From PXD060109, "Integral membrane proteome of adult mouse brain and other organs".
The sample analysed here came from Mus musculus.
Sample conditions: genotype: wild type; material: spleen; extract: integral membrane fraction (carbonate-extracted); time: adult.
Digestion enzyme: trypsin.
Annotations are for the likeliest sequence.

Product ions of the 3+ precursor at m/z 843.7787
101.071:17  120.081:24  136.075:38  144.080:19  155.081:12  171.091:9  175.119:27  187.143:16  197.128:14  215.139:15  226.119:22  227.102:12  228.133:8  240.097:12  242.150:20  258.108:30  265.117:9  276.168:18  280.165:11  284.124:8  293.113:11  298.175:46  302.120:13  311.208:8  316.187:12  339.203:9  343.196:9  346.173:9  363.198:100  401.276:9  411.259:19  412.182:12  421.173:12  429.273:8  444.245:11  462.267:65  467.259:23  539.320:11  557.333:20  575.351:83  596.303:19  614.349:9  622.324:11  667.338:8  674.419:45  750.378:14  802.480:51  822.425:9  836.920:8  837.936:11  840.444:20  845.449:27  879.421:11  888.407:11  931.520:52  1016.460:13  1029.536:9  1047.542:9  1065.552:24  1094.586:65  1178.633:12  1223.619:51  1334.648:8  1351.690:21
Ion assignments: 175.119 is y1+, 276.168 is y2+, 363.198 is y3+, 462.267 is y4+, 575.351 is y5+, 674.419 is y6+, 802.480 is y7+, 931.520 is y8+, 1094.586 is y9+, 1223.619 is y10+, 1351.690 is y11+, 845.449 is y15++, 215.139 is b2+, 316.187 is b3+, 429.273 is b4+, 557.333 is b5+, 614.349 is b6+, 840.444 is b8+, 1065.552 is b11+, 1178.633 is b12+, 346.173 is y3-NH3+, 1334.648 is y11-NH3+, 667.338 is y11-H2O++, 836.920 is y15-NH3++, 197.128 is b2-H2O+, 298.175 is b3-H2O+, 411.259 is b4-H2O+, 539.320 is b5-H2O+, 822.425 is b8-H2O+, 1047.542 is b11-H2O+, 187.143 is a2+, 401.276 is a4+, 155.081 is internal-GP, 226.119 is internal-PGA, 227.102 is internal-PE, 228.133 is internal-QV, 240.097 is internal-QE-H2O, 242.150 is internal-IQ, 258.108 is internal-QE, 265.117 is internal-EY-CO, 284.124 is internal-GPE, 293.113 is internal-EY, 339.203 is internal-PGAL, 343.196 is internal-TIQ, 412.182 is internal-QGPE, 421.173 is internal-QEY, 444.245 is internal-TTIQ, 467.259 is internal-PGALQ, 596.303 is internal-PGALQE, 101.071 is Imm-Q, 136.075 is Imm-Y
First choice: ITTIQGPEPGALQEYEQVLVSTR
Probability: 99%
Calculated monoisotopic mass: 2528.3122 Da | Precursor error: +0.8 ppm | Share of listed intensity explained: 88% | Source protein: Ankyrin-1 (Ank1, Q02357) | Residues: 1725-1747 | Organism: Mus musculus | Order taken from the database: I1-T2, P7-E8, P9-A11